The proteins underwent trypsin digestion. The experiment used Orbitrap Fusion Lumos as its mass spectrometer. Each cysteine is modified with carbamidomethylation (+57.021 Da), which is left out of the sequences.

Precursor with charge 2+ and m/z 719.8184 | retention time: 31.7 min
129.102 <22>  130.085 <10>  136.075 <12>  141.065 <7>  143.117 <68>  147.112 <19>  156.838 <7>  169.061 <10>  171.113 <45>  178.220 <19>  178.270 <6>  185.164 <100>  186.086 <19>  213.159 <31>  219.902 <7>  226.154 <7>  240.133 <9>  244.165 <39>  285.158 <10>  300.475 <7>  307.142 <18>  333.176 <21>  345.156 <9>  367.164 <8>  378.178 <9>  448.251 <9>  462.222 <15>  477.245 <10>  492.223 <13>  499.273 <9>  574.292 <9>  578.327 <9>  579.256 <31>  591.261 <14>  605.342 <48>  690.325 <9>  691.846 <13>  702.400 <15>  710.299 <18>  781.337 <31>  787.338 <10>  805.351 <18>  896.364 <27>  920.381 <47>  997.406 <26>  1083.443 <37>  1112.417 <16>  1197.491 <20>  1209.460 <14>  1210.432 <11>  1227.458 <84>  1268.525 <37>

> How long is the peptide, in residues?
It contains 13 residues.

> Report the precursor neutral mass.
(m/z − 1.00728) × 2 = 1437.622 Da.

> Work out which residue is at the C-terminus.
The residue is lysine (K).

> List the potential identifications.
AVANYDS(+27.99)VEEGEK
Posterior probability: 90%
Other contenders: none in contention

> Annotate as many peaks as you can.
147.11	y1
333.18	y3
462.22	y4
591.26	y5
690.33	y6
805.35	y7
920.38	y8
1083.44	y9
1197.49	y10
1268.53	y11
171.11	b2
129.10	y1-H2O
130.09	y1-NH3
787.34	y7-H2O
143.12	a2
136.08	immonium Y

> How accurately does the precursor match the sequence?
Against the calculated m/z of 719.8203, the error is -2.6 ppm.